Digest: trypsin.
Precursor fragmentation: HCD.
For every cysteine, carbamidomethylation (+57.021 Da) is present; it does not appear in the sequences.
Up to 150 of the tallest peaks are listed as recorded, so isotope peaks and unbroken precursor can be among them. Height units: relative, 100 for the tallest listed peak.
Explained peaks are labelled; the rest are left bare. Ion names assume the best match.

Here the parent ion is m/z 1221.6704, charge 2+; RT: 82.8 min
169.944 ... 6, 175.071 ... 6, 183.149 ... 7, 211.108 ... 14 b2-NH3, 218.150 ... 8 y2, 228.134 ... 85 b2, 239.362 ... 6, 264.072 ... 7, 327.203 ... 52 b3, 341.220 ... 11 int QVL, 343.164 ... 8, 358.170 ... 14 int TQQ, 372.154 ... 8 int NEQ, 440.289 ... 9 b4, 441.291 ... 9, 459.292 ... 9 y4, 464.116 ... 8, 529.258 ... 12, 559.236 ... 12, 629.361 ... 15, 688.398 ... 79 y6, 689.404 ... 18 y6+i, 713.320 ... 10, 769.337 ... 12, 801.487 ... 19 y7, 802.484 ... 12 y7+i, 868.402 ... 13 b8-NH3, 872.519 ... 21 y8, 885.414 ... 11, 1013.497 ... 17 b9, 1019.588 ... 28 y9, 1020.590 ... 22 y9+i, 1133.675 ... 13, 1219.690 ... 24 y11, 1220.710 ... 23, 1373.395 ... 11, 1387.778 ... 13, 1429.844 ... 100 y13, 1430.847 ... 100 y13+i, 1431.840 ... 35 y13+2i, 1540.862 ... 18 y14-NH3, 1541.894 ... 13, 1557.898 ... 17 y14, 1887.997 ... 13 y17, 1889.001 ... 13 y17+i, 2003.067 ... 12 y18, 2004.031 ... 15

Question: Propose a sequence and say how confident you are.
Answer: VQVLDSNEQPLSIFAITQQLAK
Est. probability: 99%

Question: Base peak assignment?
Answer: The annotation at m/z 1429.844 is y13, which stands for the last 13 residues (PLSIFAITQQLAK), charge 1+.